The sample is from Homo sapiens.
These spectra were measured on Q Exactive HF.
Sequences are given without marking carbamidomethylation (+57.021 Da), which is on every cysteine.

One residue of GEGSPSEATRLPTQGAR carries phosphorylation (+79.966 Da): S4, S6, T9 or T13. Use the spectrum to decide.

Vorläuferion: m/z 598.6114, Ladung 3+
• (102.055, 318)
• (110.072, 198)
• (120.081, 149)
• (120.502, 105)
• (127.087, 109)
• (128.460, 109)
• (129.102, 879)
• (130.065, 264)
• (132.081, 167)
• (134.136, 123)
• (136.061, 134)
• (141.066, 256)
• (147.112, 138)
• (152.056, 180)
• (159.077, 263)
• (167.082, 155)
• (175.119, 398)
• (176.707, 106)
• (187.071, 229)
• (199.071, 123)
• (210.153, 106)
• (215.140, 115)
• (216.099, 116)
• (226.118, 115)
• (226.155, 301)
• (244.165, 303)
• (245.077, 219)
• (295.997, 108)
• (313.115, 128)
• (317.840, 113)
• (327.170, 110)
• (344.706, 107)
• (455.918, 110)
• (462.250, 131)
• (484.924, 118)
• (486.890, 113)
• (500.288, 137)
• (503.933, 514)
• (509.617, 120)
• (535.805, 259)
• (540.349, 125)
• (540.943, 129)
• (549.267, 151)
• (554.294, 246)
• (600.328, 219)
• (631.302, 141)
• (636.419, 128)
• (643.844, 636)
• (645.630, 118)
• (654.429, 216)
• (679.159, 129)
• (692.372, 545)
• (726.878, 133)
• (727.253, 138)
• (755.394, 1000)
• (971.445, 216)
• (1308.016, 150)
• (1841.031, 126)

When tested against y12^2 at 643.844 and y13^2 at 692.372, the placement at S4 holds and the placement at S6 does not. y10^2 at 535.805, y12^2 at 643.844 and y13^2 at 692.372 can be matched with the modification on S4, but not with it on T9. The fragment evidence, y10^2 at 535.805, y12^2 at 643.844 and y13^2 at 692.372, agrees with S4 but not with T13. Site = S4; peptide = GEGS(+79.97)PSEATRLPTQGAR.

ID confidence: 99%
Peak assignments:
175.119 y1
500.288 y9^2
535.805 y10^2
600.328 y11^2
643.844 y12^2
692.372 y13^2
187.071 b2
726.878 y14-H3PO4^2
755.394 y15-H3PO4^2
313.115 b4-H3PO4
159.077 a2
216.099 a3
327.170 int(PTQ)
102.055 Imm-E